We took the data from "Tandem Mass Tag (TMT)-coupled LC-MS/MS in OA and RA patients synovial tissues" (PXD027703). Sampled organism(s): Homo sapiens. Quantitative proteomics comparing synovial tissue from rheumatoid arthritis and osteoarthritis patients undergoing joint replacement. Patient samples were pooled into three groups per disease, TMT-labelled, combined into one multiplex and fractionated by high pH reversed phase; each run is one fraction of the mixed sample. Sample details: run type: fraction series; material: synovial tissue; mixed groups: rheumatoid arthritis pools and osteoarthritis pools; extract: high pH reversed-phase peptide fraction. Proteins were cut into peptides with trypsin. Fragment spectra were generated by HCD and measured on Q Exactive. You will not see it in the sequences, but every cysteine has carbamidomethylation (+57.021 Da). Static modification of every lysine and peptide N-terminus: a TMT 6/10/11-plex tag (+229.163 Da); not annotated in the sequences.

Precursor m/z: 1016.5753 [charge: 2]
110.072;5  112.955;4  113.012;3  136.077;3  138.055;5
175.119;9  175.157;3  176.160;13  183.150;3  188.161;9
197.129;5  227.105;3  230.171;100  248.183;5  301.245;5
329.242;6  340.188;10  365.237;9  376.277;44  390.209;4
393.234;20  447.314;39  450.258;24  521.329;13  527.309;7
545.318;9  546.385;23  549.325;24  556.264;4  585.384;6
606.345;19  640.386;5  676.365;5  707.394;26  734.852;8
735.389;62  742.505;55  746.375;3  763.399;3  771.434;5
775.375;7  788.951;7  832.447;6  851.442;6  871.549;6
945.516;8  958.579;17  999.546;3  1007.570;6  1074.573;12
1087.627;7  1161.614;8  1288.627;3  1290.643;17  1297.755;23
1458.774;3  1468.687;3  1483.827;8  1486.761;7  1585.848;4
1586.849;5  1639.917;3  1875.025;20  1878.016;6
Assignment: YGVGEPLESEPVVAK
ID confidence: very high, 99%
Mods: only the fixed ones; Formula: C87[13C]8H152N18[15N]2O28; Theoretical neutral mass: 2031.1294 Da; Mass error: +3.3 ppm; Matched intensity: 78%; Cleavages seen: 13 of 14; Residues whose order the peaks leave open: P11-V12
Peaks accounted for: 230.171 (cleaved tag), 735.389 (b5+), 742.505 (y5+), 376.277 (y1+), 447.314 (y2+), 707.394 (a5+), 549.325 (b3+), 450.258 (b2+), 1297.755 (y10+), 546.385 (y3+), 393.234 (b1+), 606.345 (b4+), 1290.643 (b10+), 958.579 (y7+), 521.329 (a3+), 1074.573 (b8+), 340.188 (int. EPL), 365.237 (a1+), 945.516 (b7+), 1483.827 (y12+), 1161.614 (b9+), 1087.627 (y8+), 1486.761 (b12+), 1007.570 (precursor-H2O++), 832.447 (b6+), 871.549 (y6+), 1586.849 (b13+ M+1), 640.386 (y10-H2O++), 197.129 (int. PV), 1585.848 (b13+), 556.264 (int. PLESE), 1639.917 (y14+), 1458.774 (a12+), 136.077 (Y immonium), 227.105 (int. EP)